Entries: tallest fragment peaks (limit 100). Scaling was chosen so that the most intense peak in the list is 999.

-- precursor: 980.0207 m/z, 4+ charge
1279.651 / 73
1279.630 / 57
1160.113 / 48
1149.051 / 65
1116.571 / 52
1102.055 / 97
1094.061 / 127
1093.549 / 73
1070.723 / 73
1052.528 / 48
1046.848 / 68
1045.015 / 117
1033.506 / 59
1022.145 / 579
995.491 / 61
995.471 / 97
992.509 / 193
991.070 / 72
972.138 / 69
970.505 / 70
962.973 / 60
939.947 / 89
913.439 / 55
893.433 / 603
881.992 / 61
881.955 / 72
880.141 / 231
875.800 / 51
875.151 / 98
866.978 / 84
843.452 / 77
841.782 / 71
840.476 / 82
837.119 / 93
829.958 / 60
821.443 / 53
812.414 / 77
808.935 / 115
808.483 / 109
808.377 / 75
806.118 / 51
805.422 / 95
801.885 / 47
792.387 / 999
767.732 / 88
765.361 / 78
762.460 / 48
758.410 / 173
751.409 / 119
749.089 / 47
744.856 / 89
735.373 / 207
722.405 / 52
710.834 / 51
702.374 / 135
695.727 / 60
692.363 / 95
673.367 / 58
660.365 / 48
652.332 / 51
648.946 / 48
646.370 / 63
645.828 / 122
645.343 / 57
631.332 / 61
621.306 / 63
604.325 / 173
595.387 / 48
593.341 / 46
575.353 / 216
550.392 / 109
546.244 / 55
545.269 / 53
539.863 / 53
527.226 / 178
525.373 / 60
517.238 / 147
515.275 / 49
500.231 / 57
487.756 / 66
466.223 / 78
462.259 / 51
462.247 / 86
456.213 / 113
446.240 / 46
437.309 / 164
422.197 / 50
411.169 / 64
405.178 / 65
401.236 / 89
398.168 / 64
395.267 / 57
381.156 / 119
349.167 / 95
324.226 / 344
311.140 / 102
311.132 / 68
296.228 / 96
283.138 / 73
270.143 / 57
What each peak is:
- 349.167: y3 +DSK
- 462.259: y4 +L
- 604.325: y6 +AA
- 735.373: y7 +M
- 792.387: y8 +G
- 893.433: y9 +T
- 992.509: y10 +V
- 1279.651: y13 +SSL
- 311.140: b2 +YF
- 398.168: b3 +S
- 744.856: b12^2
- 995.491: b16^2
- 1045.015: b17^2 +V
- 515.275: y5-H2O
- 487.756: y10-H2O^2
- 631.332: y13-H2O^2
- 527.226: b4-H2O
- 283.138: a2
- 324.226: int(LPL)
- 401.236: int(IISS)
- 437.309: int(LPLI)
Ranked matches:
#1 YFSFPGELLM(ox)RMLQM(ox)LVLPLIISSLVTGMAALDSK	35%
#2 YFSFPGELLMRM(ox)LQM(ox)LVLPLIISSLVTGMAALDSK	30%
#3 YFSFPGELLM(ox)RM(ox)LQMLVLPLIISSLVTGMAALDSK	15%
The fragments leave the site open.
Protein: Excitatory amino acid transporter 1 (Slc1a3, P24942)
Organism: Rattus norvegicus

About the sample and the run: Sample from Rattus norvegicus. Conditions of this sample: strain: Sprague-Dawley; material: dorsal hippocampus CA1; extract: K27 polyubiquitin immunoprecipitation; sex: female. Enzyme used for proteolysis: trypsin. The instrument in this experiment was Bruker Daltonics timsTOF series.